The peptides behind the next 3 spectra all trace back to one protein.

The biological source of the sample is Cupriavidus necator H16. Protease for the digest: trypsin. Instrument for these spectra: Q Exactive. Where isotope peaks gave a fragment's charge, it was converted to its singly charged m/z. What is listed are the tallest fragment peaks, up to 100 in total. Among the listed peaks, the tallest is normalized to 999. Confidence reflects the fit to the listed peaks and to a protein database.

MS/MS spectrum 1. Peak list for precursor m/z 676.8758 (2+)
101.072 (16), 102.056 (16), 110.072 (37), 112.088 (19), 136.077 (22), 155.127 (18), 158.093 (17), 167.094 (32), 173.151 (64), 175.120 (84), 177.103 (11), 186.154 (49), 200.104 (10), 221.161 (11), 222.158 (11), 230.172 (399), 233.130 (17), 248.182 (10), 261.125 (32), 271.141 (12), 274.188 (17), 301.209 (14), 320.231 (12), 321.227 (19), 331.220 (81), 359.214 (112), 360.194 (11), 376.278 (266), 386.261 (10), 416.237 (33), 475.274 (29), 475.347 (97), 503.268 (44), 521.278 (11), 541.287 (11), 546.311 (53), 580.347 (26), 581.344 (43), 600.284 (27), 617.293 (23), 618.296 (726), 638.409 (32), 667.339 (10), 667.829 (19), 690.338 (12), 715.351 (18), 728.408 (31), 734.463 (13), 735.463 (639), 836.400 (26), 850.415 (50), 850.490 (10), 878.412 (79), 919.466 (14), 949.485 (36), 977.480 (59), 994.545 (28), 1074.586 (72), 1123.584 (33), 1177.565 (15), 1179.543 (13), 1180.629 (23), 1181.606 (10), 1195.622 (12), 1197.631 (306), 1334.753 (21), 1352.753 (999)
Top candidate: [TMT6plex]-EGSDPYVK[TMT6plex] - 99%
Matched peaks:
immonium E 102.06
immonium Y 136.08
tag ion 230.17
internal PY-CO 233.13
internal PY 261.13
a1+ 331.22
b1+ 359.21
internal PYV 360.19
y1+ 376.28
b2+ 416.24
a3+ 475.27
y2+ 475.35
b3+ 503.27
b4-H2O+ 600.28
b4+ 618.30
y3+ 638.41
b5+ 715.35
y4+ 735.46
a6+ 850.42
y5+ 850.49
b6+ 878.41
a7+ 949.49
b7+ 977.48
y7+ 994.55
precursor+ 1352.75

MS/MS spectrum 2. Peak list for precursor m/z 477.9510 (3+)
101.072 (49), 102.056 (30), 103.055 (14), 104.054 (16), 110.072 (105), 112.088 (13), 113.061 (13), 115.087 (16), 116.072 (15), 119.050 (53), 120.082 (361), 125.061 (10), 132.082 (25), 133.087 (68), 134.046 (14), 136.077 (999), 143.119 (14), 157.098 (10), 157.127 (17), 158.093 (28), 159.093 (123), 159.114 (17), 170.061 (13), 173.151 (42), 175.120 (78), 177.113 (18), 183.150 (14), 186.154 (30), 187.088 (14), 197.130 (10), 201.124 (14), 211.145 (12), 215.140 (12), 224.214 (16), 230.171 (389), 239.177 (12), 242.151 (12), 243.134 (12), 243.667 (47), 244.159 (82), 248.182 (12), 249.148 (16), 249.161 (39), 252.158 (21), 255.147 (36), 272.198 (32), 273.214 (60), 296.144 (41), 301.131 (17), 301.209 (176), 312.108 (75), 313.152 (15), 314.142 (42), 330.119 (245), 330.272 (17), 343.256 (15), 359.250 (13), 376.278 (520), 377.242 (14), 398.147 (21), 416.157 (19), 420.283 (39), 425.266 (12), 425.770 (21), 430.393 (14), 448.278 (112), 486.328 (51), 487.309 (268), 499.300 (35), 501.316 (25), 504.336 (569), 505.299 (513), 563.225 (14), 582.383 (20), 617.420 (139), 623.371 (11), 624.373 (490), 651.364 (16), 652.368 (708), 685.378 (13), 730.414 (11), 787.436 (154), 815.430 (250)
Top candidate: [TMT6plex]-AFGFYLQK[TMT6plex] - 99%
Matched peaks:
immonium Q 101.07
immonium F 120.08
immonium Y 136.08
tag ion 230.17
internal LQ 242.15
y2-NH3++ 244.16
a1+ 273.21
b1+ 301.21
y1-NH3+ 359.25
y1+ 376.28
a2+ 420.28
b2+ 448.28
y2-H2O+ 486.33
y2-NH3+ 487.31
y2+ 504.34
b3+ 505.30
y3+ 617.42
a4+ 624.37
b4+ 652.37
a5+ 787.44
b5+ 815.43

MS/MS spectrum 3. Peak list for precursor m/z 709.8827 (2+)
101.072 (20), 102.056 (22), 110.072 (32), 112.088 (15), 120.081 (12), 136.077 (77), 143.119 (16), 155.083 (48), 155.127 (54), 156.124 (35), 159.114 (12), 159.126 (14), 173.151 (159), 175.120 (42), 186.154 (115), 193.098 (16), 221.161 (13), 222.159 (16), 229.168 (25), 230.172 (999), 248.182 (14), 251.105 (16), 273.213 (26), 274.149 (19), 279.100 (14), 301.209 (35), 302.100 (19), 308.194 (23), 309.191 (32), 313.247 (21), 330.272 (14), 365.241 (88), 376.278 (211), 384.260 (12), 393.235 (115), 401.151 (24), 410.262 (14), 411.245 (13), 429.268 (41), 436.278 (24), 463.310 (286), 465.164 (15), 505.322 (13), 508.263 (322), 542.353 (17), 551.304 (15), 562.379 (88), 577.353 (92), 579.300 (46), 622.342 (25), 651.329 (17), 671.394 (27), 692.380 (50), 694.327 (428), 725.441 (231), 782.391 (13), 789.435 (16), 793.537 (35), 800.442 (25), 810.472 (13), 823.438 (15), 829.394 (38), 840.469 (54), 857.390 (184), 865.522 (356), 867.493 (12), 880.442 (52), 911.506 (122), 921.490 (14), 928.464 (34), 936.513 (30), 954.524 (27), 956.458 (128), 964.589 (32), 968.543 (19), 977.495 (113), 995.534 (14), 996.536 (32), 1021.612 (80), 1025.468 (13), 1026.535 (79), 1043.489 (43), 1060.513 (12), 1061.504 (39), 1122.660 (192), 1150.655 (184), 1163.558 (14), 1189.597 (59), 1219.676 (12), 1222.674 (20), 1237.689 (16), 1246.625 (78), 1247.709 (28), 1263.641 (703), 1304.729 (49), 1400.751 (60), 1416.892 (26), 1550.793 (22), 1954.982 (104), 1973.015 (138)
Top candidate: [TMT6plex]-YDADYVSK[TMT6plex] - 99%
Matched peaks:
immonium Y 136.08
tag ion 230.17
internal DAD 302.10
a1+ 365.24
y1+ 376.28
b1+ 393.24
y2+ 463.31
internal DADY 465.16
b2+ 508.26
a3+ 551.30
y3+ 562.38
b3+ 579.30
b4+ 694.33
y4+ 725.44
y5-NH3+ 823.44
a5+ 829.39
y5+ 840.47
b5+ 857.39
y6+ 911.51
a6+ 928.46
b6+ 956.46
y7+ 1026.54
b7+ 1043.49

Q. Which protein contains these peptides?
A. Periplasmic nitrate reductase (napA, P39185).

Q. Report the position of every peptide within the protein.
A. YDADYVSK (339-346), AFGFYLQK (623-630), EGSDPYVK (675-682).

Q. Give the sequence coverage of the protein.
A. 24 of 831 residues (3%).